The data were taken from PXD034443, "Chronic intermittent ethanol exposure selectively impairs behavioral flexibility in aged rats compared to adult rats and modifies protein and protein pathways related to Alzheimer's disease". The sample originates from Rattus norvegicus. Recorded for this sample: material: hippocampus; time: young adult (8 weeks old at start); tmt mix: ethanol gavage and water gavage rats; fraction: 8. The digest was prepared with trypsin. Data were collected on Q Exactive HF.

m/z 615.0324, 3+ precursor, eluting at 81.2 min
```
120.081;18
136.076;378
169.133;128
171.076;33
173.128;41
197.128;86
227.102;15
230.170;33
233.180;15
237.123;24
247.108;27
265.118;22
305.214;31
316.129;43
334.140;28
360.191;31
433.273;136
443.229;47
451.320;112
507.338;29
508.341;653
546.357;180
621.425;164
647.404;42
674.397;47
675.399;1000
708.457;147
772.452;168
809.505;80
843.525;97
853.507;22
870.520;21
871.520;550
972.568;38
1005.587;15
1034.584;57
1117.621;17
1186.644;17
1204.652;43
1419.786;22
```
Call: [TMTpro]-QLEPVYTSLGK[TMTpro], very high
Precursor mass error: +0.3 ppm
Intensity explained: 91%
Bond coverage: 10 of 10
Protein's organism: Rattus norvegicus
Observed mass: 1842.075 Da
Residues whose order the peaks leave open: none
Peak annotations: 136.08: Imm-Y, 169.13: int. PV-CO, 197.13: int. PV, 227.10: int. EP, 237.12: int. YT-CO, 247.11: int. YT-H2O, 265.12: int. YT, 305.21: cleaved tag, 360.19: int. PVY, 433.27: b1, 451.32: y1, 508.34: y2, 546.36: b2, 621.43: y3, 647.40: a3, 675.40: b3, 708.46: y4, 772.45: b4, 809.51: y5, 843.53: a5, 853.51: b5-H2O, 871.52: b5, 972.57: y6, 1034.58: b6, 1117.62: b7-H2O, 1204.65: b8-H2O